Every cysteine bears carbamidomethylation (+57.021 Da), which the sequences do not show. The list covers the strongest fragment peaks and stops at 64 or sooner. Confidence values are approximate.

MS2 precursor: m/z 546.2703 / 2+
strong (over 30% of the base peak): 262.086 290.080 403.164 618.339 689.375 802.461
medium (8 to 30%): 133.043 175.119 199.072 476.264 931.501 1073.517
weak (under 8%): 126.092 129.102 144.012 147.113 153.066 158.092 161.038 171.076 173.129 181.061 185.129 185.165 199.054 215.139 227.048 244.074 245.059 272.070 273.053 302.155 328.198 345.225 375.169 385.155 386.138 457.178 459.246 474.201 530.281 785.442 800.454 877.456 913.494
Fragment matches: [(175.119, "y1 +R"), (345.225, "y2 +K(+42.01)"), (476.264, "y3 +M"), (618.339, "y5 +AA"), (689.375, "y6 +A"), (802.461, "y7 +L"), (931.501, "y8 +E"), (290.080, "b2 +CE"), (403.164, "b3 +L"), (474.201, "b4 +A"), (158.092, "y1-NH3"), (328.198, "y2-NH3"), (913.494, "y8-H2O"), (272.070, "b2-H2O"), (385.155, "b3-H2O"), (133.043, "a1"), (262.086, "a2"), (375.169, "a3"), (185.129, "internal LA"), (302.155, "internal MK(+42.01)"), (126.092, "immonium K(ac)-NH3")]
Leading candidate: CELAAAMK(+42.01)R
Conf.: probable, 90%
Other possibilities: none in contention
Chemical formula: C44H78N14O14S2; Precursor mass error: -0.3 ppm; Share of listed intensity explained: 85%; Bonds covered: 7 of 8; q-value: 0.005; Protein match: Lysozyme C (LYZ, P00698); Location: 24-32; Species: Gallus gallus; Residues whose order the peaks leave open: none

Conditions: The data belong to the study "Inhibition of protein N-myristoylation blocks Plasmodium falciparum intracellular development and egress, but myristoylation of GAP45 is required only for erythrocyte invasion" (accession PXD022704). Sample species: Plasmodium falciparum 3D7. The study tests how inhibiting N-myristoyltransferase with IMP-1002 during schizogony affects protein myristoylation in synchronized blood-stage Plasmodium falciparum. Parasites were metabolically labelled with the myristic acid analogue YnMyr for 11 hours (34 to 45 hours post-invasion) in the presence of IMP-1002 or DMSO. Labelled proteins were click-tagged, enriched on neutravidin and quantified label-free, with 3 biological replicates each injected 3 times. Experimental condition: strain: 3D7; material: schizont-stage parasites (saponin-lysed infected erythrocytes); treatment: vehicle (DMSO); time: 11 hours labelling, 34 to 45 hours post-invasion; medium: RPMI 1640 with Albumax II; extract: YnMyr-labelled proteins, neutravidin enriched. The protease used was trypsin. The peptides were measured on Q Exactive.